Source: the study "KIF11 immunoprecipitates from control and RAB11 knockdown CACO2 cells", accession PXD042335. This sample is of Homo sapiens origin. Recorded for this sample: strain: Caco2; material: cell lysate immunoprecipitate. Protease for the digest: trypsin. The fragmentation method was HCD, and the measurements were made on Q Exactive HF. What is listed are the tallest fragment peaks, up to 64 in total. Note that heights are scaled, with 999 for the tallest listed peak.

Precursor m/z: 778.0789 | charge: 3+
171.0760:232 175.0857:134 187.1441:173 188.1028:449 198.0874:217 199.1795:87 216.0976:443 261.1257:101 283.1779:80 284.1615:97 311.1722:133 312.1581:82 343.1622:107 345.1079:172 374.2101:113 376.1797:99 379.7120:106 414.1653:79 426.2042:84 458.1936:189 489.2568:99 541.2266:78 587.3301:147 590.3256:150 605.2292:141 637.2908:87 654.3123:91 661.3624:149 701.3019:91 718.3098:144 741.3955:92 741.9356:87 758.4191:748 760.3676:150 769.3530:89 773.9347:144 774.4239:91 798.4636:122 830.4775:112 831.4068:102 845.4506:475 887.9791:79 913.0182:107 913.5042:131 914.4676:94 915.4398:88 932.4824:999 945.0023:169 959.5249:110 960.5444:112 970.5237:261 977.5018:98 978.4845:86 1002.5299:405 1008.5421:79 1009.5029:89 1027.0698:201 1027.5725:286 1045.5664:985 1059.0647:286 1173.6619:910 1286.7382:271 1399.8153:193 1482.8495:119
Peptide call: NTLDNDIM[Oxidation]LIKLSSPATLNSR (confidence 99%)
Modifications: oxidation on M8; Elemental formula: C98H170N28O35S; Calculated mass: 2331.2104 Da; Explained intensity: 73%; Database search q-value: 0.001; Protein match: Trypsin (P00761); Protein positions: 87-107; Taxon: Sus scrofa; Precursor neutral mass: 2331.215 Da; Cleavage: one end was not made by the enzyme; Order taken from the database: N1-T2, T17-R21
Peak annotations:
188.10: a2
198.09: b2-H2O
216.10: b2
261.13: IM[Oxidation] internal
311.17: b3-H2O
312.16: b3-NH3
343.16: LDN internal
374.21: IM[Oxidation]L internal
379.71: y7^2
426.20: b4-H2O
541.23: b5-NH3
587.33: y11^2
590.33: y5
661.36: y6
741.40: y7-NH3
741.94: y14-CH4SO^2
758.42: y7
773.93: y14^2
830.48: y15^2
845.45: y8
887.98: y16^2
913.02: y17-CH4SO^2
914.47: y9-H2O
915.44: y9-NH3
932.48: y9
945.00: y17^2
970.52: b18-NH3^2
1002.53: y18^2
1027.07: y19-CH4SO^2
1027.57: y19-CH4SO^2 iso1
1045.57: y10
1059.06: y19^2
1173.66: y11
1286.74: y12
1399.82: y13